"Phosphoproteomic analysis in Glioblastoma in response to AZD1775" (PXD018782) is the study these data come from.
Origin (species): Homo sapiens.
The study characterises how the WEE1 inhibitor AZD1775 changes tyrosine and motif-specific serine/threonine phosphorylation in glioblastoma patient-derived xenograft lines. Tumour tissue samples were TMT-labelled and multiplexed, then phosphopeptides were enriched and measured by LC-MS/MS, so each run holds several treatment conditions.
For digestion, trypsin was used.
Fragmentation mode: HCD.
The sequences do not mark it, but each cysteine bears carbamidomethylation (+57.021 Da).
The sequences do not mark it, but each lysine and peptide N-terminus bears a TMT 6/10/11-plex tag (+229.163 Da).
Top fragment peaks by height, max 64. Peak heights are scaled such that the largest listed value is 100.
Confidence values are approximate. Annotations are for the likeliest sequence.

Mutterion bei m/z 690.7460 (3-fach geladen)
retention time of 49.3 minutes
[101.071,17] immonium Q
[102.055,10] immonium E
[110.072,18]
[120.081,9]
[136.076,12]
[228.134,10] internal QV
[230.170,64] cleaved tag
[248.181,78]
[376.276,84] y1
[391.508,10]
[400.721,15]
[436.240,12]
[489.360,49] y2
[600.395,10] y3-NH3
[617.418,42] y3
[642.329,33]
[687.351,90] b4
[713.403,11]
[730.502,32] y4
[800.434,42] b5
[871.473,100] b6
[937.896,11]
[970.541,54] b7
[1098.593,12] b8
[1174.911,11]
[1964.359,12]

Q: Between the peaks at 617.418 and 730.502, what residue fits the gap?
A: Gap of 113.084 observed, consistent with residue mass 113.084 for leucine or isoleucine (L/I).

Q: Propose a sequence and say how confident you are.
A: DQVDIAVQELLQLK
P(correct): 0.99

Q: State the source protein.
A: Bifunctional glutamate/proline--tRNA ligase (EPRS1, P07814), residues 926 to 939.

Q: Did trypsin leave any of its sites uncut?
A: None were missed.

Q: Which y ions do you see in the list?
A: y1, y2, y3 and y4.

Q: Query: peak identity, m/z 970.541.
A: The peak at m/z 970.541 belongs to b7, i.e. the first 7 residues (DQVDIAV), charge 1+.